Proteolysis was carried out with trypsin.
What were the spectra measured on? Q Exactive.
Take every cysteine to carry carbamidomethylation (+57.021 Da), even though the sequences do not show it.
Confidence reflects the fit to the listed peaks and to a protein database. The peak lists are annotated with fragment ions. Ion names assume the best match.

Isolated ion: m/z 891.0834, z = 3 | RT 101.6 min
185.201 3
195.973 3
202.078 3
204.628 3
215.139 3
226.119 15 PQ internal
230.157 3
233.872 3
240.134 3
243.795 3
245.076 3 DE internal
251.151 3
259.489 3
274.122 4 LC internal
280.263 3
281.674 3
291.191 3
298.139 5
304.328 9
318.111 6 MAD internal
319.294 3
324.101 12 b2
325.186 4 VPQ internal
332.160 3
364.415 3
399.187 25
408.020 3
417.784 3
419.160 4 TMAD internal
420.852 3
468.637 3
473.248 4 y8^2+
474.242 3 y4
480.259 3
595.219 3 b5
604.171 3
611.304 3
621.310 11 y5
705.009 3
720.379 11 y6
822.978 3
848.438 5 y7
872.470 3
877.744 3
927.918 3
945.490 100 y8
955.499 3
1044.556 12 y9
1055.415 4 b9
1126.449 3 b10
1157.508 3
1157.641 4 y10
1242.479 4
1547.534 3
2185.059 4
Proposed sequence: YCVGDEVTMADLCLVPQVFNANR (firm, 99%)
Modifications: only the fixed ones
Precursor error: +1.6 ppm
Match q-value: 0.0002
Stretches of unproven order: Y1-C2, V3-D5, E6-M9, D11-C13, N20-R23